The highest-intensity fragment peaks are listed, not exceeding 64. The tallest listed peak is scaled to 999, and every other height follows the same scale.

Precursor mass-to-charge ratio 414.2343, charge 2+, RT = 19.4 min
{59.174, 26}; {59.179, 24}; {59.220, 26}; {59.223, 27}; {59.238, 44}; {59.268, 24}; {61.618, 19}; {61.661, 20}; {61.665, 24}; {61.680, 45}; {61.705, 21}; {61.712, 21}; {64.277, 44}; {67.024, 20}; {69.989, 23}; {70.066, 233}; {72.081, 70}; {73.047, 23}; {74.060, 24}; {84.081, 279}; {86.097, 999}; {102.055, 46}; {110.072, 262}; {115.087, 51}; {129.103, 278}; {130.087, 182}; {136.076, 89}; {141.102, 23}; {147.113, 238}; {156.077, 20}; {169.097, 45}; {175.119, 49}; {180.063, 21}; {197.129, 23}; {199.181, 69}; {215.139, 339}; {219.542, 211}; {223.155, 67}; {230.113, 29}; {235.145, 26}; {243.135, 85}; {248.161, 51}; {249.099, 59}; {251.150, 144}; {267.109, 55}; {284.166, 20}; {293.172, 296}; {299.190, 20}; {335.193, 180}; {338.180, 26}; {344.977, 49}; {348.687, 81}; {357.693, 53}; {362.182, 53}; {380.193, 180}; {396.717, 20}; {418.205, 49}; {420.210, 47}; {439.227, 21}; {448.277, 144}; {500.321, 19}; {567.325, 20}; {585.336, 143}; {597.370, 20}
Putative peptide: LEHLSTK
Conf.: 0.99
Next best: none found
Monoisotopic mass: 826.4549 Da | Error: -1.0 ppm | Cleavages seen: 6 of 6 | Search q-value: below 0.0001 | From protein: GH21273p (BEST:LD29996, Q9VNA3) | Organism: Drosophila melanogaster | Neutral mass: 826.454 Da | Order not fixed by the main ion series: none
Ion assignments: immonium T = 74.060, immonium K-17 = 84.081, immonium L/I = 86.097, immonium E = 102.055, immonium H = 110.072, y1-18 = 129.103, y1-17 = 130.087, y1 = 147.113, a2 = 215.139, internal HL-28 = 223.155, b2 = 243.135, y2 = 248.161, internal EH-18 = 249.099, internal HL = 251.150, internal EH = 267.109, y5-18(2+) = 284.166, y5(2+) = 293.172, y3 = 335.193, internal HLS = 338.180, y6-18(2+) = 348.687, y6(2+) = 357.693, b3-18 = 362.182, b3 = 380.193, internal HLST = 439.227, y4 = 448.277, y5-18 = 567.325, y5 = 585.336

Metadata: Biological source: Drosophila melanogaster. Sample details: material: flight muscle. enzyme=trypsin. Fragmentation was carried out by HCD, with Q Exactive HF as the instrument.